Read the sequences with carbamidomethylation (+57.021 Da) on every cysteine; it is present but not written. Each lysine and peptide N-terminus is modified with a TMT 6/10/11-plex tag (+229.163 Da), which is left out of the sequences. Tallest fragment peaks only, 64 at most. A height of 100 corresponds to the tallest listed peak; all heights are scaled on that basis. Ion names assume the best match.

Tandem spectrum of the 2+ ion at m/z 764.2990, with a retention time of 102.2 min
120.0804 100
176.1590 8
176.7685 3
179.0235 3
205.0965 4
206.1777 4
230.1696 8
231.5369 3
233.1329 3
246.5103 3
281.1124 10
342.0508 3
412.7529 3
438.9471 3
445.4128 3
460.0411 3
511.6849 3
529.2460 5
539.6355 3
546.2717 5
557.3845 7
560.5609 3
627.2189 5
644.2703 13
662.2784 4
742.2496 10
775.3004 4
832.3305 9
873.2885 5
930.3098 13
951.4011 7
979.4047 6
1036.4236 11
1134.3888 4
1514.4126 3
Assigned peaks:
y2: 281.11
b3: 627.22
b4: 742.25
b5: 873.29
b6: 930.31
b8: 1134.39
b3-H3PO4: 529.25
b4-H3PO4: 644.27
b6-H3PO4: 832.33
b7-H3PO4: 979.40
b8-H3PO4: 1036.42
int GF: 205.10
Imm-F: 120.08
whole tag: 230.17
Suggested sequence: S(+79.97)DDDMGFGLFD
Confidence in the match: 99%
Modifications: phosphorylation on S1
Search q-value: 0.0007
Precursor neutral mass: 1526.583 Da
Peptide ends: one end was not made by the enzyme
Order not shown by the fragments: S1-D3, F7-G8, F10-D11

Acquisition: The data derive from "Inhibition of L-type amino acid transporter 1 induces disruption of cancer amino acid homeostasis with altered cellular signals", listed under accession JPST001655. In terms of species, the sample is from Homo sapiens. Experimental condition: material: biliary tract cancer cells; strain: KKU-100; time: 30 min; extract: Fe(III)-IMAC phosphopeptide enrichment. Digest: trypsin. The mass spectrometer used for acquisition was Q Exactive.